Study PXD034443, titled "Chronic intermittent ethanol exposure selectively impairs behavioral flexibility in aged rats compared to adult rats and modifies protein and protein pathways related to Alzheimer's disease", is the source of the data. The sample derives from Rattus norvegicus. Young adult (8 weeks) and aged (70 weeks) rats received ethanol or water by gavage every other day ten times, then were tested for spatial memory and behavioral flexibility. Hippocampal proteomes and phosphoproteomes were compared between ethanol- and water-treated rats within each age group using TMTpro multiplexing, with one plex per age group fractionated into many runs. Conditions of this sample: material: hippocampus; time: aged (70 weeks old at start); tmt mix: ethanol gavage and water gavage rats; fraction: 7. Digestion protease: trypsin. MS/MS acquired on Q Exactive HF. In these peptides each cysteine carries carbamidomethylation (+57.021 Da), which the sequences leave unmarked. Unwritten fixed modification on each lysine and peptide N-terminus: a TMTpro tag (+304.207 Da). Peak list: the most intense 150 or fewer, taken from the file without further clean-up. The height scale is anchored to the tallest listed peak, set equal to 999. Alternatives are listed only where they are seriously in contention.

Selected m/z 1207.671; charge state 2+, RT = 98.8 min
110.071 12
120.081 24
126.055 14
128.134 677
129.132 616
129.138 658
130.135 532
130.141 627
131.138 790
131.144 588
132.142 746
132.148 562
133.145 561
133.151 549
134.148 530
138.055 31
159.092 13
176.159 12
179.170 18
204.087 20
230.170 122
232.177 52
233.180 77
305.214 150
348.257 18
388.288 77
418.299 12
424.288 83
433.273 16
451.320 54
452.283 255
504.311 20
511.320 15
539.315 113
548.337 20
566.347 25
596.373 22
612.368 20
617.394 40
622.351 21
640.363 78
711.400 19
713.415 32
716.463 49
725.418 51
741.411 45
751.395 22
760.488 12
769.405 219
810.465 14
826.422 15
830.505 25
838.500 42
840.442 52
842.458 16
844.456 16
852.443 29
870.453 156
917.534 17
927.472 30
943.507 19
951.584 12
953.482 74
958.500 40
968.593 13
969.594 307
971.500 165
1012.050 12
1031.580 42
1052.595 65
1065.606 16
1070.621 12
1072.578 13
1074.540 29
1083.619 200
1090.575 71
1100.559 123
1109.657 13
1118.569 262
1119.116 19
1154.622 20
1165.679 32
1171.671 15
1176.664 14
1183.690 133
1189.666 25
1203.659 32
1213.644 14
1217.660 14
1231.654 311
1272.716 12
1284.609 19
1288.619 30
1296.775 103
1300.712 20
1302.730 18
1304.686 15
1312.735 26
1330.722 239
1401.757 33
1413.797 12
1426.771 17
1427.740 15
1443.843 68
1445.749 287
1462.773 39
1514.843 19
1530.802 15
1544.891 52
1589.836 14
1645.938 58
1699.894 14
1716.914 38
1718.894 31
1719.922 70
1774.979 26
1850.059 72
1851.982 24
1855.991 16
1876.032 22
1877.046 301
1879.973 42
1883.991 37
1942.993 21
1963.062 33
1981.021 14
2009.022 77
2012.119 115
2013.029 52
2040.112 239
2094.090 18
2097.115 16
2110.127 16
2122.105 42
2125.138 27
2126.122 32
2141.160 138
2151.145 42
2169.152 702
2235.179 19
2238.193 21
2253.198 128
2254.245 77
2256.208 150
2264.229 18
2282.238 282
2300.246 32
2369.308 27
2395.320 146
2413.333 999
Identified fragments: y5 (969.59) | y7 (1183.69) | y8 (1296.78) | y9 (1443.84) | y10 (1544.89) | y11 (1645.94) | y12 (1774.98) | y13 (1876.03) | y14 (1963.06) | b1 (452.28) | b2 (539.32) | b3 (640.36) | b4 (769.41) | b5 (870.45) | b6 (971.50) | b7 (1118.57) | b8 (1231.65) | b9 (1330.72) | b10 (1445.75) | y5-H2O (951.58) | y7-H2O (1165.68) | y9-H2O++ (713.42) | b3-H2O (622.35) | b4-H2O (751.40) | b5-H2O (852.44) | b6-H2O (953.48) | b7-H2O (1100.56) | b8-H2O (1213.64) | b10-H2O (1427.74) | b12-H2O++ (1012.05) | a1 (424.29) | a2 (511.32) | a3 (612.37) | a4 (741.41) | a5 (842.46) | a6 (943.51) | a7 (1090.58) | a8 (1203.66) | a9 (1302.73) | int(DKY) (711.40) | int(KYE) (725.42) | int(LVDK) (760.49) | int(VDKY) (810.47) | int(KYEI) (838.50) | int(DKYE) (840.44) | imm(F) (120.08) | cleaved tag (305.21) | tag reporter (128.13) | tag reporter (129.13) | tag reporter (129.14) | tag reporter (130.14) | tag reporter (130.14) | tag reporter (131.14) | tag reporter (131.14) | tag reporter (132.14) | tag reporter (132.15) | tag reporter (133.15) | tag reporter (133.15) | tag reporter (134.15)
Candidates, best first:
#1 FSTETTFLVDKYEIL (prob. 99%)
Chemical formula: C101[13C]14H178N18[15N]4O33
Monoisotopic mass: 2413.3278 Da
Matched intensity: 66%
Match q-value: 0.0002
Protein match: Coatomer subunit delta (Arcn1, Q66H80)
Position in protein: 497-511
Residues the ladder does not order: K11-L15